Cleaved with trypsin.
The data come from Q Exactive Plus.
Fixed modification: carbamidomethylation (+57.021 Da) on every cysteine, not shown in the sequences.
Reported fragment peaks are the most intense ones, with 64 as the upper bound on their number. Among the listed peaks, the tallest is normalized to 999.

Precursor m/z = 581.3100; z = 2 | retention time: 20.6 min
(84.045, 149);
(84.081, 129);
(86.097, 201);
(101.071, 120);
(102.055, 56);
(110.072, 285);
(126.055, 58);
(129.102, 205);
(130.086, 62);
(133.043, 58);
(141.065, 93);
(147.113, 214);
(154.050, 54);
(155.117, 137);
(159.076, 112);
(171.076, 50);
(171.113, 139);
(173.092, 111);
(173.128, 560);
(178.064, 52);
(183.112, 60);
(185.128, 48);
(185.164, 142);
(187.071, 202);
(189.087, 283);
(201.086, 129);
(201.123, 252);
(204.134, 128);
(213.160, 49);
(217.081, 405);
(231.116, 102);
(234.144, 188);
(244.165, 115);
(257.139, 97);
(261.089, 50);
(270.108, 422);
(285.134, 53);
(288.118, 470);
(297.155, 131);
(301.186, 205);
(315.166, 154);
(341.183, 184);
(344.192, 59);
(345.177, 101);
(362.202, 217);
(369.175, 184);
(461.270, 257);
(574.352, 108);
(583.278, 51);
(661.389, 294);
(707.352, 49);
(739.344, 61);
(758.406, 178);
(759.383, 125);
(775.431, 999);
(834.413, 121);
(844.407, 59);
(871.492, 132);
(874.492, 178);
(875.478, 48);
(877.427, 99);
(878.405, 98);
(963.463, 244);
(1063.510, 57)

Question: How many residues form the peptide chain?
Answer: Number of residues: 11.

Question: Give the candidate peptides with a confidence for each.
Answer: ADTVNSLVQSK [0.99]

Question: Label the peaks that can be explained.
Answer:
* 775.431 = y(7)
* 173.128 = internal TV-CO
* 288.118 = b(3)
* 270.108 = b(3)-H2O
* 217.081 = internal DT
* 661.389 = y(6)
* 189.087 = internal DT-CO
* 461.270 = y(4)
* 201.123 = internal TV
* 362.202 = y(3)
* 147.113 = y(1)
* 129.102 = y(1)-H2O
* 187.071 = b(2)
* 86.097 = imm. L/I
* 234.144 = y(2)
* 369.175 = b(4)-H2O
* 874.492 = y(8)
* 758.406 = y(7)-NH3
* 315.166 = internal TVN
* 84.045 = imm. Q-NH3
* 185.164 = internal LV-CO
* 297.155 = internal TVN-H2O
* 84.081 = imm. K-NH3
* 101.071 = imm. Q
* 159.076 = a(2)
* 574.352 = y(5)
* 345.177 = y(3)-NH3
* 130.086 = y(1)-NH3
* 183.112 = internal TV-H2O
* 344.192 = y(3)-H2O
* 213.160 = internal LV

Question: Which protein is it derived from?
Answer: Neuropeptide (NEZAVI_LOCUS10464, A0A9P0HGL9), residues 93 to 103.

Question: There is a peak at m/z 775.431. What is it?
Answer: The peak at m/z 775.431 belongs to y(7), i.e. the last 7 residues (NSLVQSK), charge 1+.

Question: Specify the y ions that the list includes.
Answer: y1, y2, y3, y4, y5, y6, y7 and y8.